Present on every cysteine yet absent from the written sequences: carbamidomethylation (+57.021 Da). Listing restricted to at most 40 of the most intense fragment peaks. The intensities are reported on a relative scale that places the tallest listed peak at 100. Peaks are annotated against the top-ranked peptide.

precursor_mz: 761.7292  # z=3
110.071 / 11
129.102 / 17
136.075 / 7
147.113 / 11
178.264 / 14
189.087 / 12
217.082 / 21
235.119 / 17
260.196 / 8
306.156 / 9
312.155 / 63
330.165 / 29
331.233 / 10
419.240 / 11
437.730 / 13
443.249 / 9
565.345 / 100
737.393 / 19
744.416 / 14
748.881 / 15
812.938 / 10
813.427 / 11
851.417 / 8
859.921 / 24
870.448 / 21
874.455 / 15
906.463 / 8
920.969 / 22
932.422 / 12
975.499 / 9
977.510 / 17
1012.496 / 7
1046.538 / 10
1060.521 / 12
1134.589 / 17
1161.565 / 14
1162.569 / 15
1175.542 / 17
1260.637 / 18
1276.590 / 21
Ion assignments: y1+ = 147.113 | y2+ = 260.196 | y3+ = 331.233 | y5+ = 565.345 | y7+ = 737.393 | y8+ = 874.455 | y8++ = 437.730 | y9+ = 975.499 | y10+ = 1046.538 | y11+ = 1161.565 | y12+ = 1260.637 | y14++ = 748.881 | y15++ = 812.938 | y16++ = 870.448 | y17++ = 920.969 | y18++ = 977.510 | b2+ = 217.082 | b3+ = 330.165 | b4+ = 443.249 | b16++ = 859.921 | b19++ = 1012.496 | y1-H2O+ = 129.102 | b3-H2O+ = 312.155 | b8-H2O+ = 906.463 | b20-NH3++ = 1060.521 | a2+ = 189.087 | PH internal = 235.119 | PHA internal = 306.156 | PHAL internal = 419.240 | immonium H = 110.071 | y11+ isotope = 1162.569
Best match: DTLLTN(deam)KHVVDATHGDPHALK
Probability correct: 90%
Formula: C99H159N29O33 | Theoretical neutral mass: 2282.1655 Da | Mass error: +0.1 ppm | Explained intensity: 83% | Bond coverage: 16 of 20 | From protein: Glutamyl endopeptidase (sspA, P0C1U8) | Species: Staphylococcus aureus

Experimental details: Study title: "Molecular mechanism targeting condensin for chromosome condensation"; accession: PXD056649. Species: Saccharomyces cerevisiae. Purified proteins crosslinked with BS3 (or EDC/NHS), resolved by SDS-PAGE, bands reduced, alkylated, digested with GluC plus trypsin or trypsin only; EASY-Spray 50 cm C18 nanoLC, Orbitrap Fusion Lumos, high/high MS and MS2 in Orbitrap. Conditions of this sample: material: recombinant full-length Sgo1 with condensin holo-complex; treatment: BS3 crosslinking; extract: gel band, GluC then trypsin digest. The enzyme used for digestion was trypsin. The instrument was Orbitrap Fusion Lumos.